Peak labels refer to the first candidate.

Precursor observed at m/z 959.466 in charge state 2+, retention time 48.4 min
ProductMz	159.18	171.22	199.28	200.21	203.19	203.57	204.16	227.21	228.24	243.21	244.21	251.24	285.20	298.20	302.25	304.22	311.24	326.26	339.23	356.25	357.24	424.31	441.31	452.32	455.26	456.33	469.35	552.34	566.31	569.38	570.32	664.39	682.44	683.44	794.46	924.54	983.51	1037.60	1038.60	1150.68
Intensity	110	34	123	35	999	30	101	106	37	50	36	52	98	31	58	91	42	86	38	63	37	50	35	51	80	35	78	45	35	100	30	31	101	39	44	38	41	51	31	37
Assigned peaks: 203.19: y_2 +PS | 304.22: y_3 +T | 227.21: b_2 +LL | 469.35: b_5 +GNA | 566.31: b_6 +P | 794.46: b_8 +EV | 1037.60: b_10 +EN | 1150.68: b_11 +I | 452.32: b_5-NH3 | 199.28: a_2 | 441.31: a_5 | 159.18: immonium W | 1038.60: b_10 iso1
Proposed peptide: LLGNAPEVENIWDYTPS
Chance of being right: 99%
Mods: none
Chemical formula: C87H128N20O29
Taxon: Apis mellifera
Precursor neutral mass: 1916.917 Da

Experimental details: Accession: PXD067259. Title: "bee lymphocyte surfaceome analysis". The analysed material came from Apis mellifera. Experimental condition: material: hemocytes; extract: cell-surface tryptic shaving peptides. Enzyme used for proteolysis: trypsin. The mass spectrometer used was Orbitrap Exploris 240, with HCD as the fragmentation method. Fragments were measured at unit resolution, so match them within 0.5 m/z.